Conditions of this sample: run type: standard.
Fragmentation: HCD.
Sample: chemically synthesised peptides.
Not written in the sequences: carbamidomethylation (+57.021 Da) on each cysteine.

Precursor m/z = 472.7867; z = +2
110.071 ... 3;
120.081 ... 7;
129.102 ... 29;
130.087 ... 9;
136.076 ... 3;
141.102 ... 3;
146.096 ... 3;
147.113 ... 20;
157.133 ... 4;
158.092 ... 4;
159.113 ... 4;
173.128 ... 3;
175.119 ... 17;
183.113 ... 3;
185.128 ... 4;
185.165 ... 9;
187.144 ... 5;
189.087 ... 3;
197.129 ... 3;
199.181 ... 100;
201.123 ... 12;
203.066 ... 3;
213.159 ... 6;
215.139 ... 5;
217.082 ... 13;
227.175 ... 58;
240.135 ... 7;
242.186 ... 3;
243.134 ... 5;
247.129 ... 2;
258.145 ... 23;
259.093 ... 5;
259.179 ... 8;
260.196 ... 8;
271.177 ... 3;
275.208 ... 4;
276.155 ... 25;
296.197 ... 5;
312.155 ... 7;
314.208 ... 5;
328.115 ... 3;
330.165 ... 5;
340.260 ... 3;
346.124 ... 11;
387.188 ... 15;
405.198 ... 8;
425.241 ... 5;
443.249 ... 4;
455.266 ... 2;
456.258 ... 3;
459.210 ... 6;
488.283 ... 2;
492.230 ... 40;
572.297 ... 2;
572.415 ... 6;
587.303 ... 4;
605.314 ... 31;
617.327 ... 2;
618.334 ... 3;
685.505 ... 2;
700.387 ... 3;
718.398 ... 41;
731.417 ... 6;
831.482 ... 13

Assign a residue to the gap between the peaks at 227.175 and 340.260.
The gap amounts to 113.085; the matching residue is leucine or isoleucine (L/I) at residue mass 113.084.

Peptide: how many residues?
8 residues long.

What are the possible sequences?
ILLLSEEK (confident, 99%)

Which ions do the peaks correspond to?
y1-H2O+ (129.10), y1-NH3+ (130.09), y1+ (147.11), int. LS-CO (173.13), int. LS-H2O (183.11), int. SE-CO (189.09), a2+ (199.18), int. LS (201.12), int. SE (217.08), b2+ (227.18), y2-H2O+ (258.15), int. EE (259.09), y2+ (276.16), int. LLS-H2O (296.20), int. LSE-H2O (312.16), int. LLS (314.21), int. SEE-H2O (328.12), int. LSE (330.17), b3+ (340.26), int. SEE (346.12), y3-H2O+ (387.19), y3+ (405.20), int. LLSE (443.25), int. LSEE (459.21), y4+ (492.23), y5-H2O+ (587.30), y5+ (605.31), y6-H2O+ (700.39), y6+ (718.40), y7+ (831.48)

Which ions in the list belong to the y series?
y1, y2, y3, y4, y5, y6 and y7.